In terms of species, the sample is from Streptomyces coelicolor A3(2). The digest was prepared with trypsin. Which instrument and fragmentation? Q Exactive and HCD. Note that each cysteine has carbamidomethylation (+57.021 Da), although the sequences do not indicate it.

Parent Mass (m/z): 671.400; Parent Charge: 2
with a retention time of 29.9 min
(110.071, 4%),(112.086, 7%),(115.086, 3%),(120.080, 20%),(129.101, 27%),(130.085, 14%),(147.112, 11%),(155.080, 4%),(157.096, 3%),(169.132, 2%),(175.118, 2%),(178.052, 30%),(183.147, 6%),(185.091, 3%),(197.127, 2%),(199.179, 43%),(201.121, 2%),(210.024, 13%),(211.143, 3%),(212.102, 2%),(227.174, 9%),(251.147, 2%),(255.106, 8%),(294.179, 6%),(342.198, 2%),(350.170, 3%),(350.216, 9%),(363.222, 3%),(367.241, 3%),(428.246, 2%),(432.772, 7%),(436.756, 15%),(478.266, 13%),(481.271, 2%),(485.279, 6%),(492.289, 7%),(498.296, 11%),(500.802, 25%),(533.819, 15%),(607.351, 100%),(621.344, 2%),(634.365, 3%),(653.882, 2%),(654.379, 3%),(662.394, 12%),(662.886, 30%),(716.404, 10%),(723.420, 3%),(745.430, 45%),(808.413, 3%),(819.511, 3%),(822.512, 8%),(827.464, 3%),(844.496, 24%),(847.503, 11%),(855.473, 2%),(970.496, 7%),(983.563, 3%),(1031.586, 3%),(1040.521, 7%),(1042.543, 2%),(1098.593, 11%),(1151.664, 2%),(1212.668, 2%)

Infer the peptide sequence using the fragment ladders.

Charge 2+ and m/z 671.400 put the neutral mass of the precursor at 1340.785 Da.

y series from the C-terminal end, starting value H2O + H+ (19.018):
y1 147.112: +128.094 = K
y2 294.179: +147.067 = F
y4 478.266: +184.087 = maybe P + S; order not shown
y5 634.365: +156.099 = R
y7 844.496: +210.131 = maybe L/I + P; order not shown
Final y -> MH+: 497.30 = a gap, not read here

b series, read from the N-terminus, starting from a proton (1.007):
b2 227.174: +226.167 = perhaps L/I + L/I
b3 342.198: +115.024 = D
b4 498.296: +156.098 = R

Together the steps give [gap 226.167]DR[gap 210.131]R[gap 184.087]FK, with each open stretch written as its mass.

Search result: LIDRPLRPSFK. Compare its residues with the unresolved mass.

Gap 226.167 -> LI (226.168)
Gap 210.131 -> PL (210.137)
Gap 184.087 -> PS (184.085)
The peptide's calculated mass is 1340.793 Da.

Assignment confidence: 0.99
Annotated peaks: immonium R-NH3 (112.086), immonium F (120.080), y(1)-H2O+ (129.101), y(1)-NH3+ (130.085), y(1)+ (147.112), int PS-CO (157.096), int PL-CO (183.147), int PS (185.091), a(2)+ (199.179), int PL (211.143), b(2)+ (227.174), y(2)+ (294.179), b(3)+ (342.198), int RPL (367.241), b(7)++ (432.772), y(4)+ (478.266), b(4)-NH3+ (481.271), y(8)-NH3++ (492.289), b(4)+ (498.296), y(8)++ (500.802), y(5)+ (634.365), prec-H2O++ (662.394), prec-NH3++ (662.886), y(7)-NH3+ (827.464), y(7)+ (844.496), b(7)-NH3+ (847.503), y(8)-NH3+ (983.563), b(9)-NH3+ (1031.586), y(9)-NH3+ (1098.593)